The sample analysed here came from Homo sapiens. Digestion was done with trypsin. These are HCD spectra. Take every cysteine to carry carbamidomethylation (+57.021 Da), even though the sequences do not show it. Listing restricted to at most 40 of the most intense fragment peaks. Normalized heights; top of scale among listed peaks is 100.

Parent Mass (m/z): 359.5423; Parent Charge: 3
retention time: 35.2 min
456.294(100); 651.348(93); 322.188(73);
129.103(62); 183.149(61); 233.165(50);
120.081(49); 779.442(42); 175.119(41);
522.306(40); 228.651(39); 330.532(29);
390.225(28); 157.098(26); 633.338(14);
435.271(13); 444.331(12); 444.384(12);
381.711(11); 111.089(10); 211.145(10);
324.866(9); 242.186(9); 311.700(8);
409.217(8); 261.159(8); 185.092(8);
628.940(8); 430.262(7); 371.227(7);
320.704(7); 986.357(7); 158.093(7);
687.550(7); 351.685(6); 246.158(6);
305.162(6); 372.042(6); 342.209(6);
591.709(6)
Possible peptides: {"SPIKESLFR": "very high, 99%"}
Elemental formula: C49H81N13O14
Intensity explained: 66%
Bond coverage: 8 of 8
Source protein: Golgin subfamily A member 4 (GOLGA4, Q13439)
Location: 78-86
Organism: Homo sapiens
Fragment annotation:
456.294(100) (?); 651.348(93) (y5); 322.188(73) (y2);
129.103(62) (?); 183.149(61) (internal-PI-CO); 233.165(50) (internal-LF-CO);
120.081(49) (immonium F); 779.442(42) (y6); 175.119(41) (y1);
522.306(40) (y4); 228.651(39) (?); 330.532(29) (y8+++);
390.225(28) (y6++); 157.098(26) (a2); 633.338(14) (y5-H2O);
435.271(13) (y3); 444.331(12) (?); 444.384(12) (?);
381.711(11) (y6-NH3++); 111.089(10) (?); 211.145(10) (internal-PI);
324.866(9) (?); 242.186(9) (internal-IK); 311.700(8) (?);
409.217(8) (?); 261.159(8) (internal-LF); 185.092(8) (b2);
628.940(8) (?); 430.262(7) (?); 371.227(7) (internal-IKE);
320.704(7) (?); 986.357(7) (?); 158.093(7) (y1-NH3);
687.550(7) (?); 351.685(6) (?); 246.158(6) (?);
305.162(6) (y2-NH3); 372.042(6) (?); 342.209(6) (?);
591.709(6) (?)